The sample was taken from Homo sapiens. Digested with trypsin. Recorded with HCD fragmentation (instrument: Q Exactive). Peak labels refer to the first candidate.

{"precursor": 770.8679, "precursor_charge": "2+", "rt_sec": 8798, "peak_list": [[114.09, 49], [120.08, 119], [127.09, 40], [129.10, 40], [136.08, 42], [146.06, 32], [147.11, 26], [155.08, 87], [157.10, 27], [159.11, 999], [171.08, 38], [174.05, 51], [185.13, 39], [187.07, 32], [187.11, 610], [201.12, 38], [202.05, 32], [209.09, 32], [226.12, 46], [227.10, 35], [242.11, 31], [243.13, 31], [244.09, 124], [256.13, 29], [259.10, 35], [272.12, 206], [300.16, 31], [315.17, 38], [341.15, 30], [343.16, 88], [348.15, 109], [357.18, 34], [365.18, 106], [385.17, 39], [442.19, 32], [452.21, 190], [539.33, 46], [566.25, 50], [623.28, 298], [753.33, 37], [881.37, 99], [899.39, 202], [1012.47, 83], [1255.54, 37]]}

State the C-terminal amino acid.
Lysine, K.

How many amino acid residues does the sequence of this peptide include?
14 residues.

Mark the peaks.
  147.11 y1
  365.18 y2
  452.21 y3
  566.25 y4
  623.28 y5
  899.39 y7
  1012.47 y8
  1255.54 y11
  187.11 b2
  129.10 y1-H2O
  348.15 y2-NH3
  753.33 y6-NH3
  881.37 y7-H2O
  159.11 a2
  157.10 internal VG
  185.13 internal AL
  187.07 internal DA
  243.13 internal LE
  244.09 internal GDA
  259.10 internal GNS
  272.12 internal VGD
  300.16 internal DAL
  343.16 internal VGDA
  357.18 internal GDAL
  120.08 imm F

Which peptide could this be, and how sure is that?
- SVVGDALEFGNSW(diox)K, probability 90%

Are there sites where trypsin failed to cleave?
No missed sites.

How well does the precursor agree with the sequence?
Calc. m/z 770.8675, error +0.5 ppm.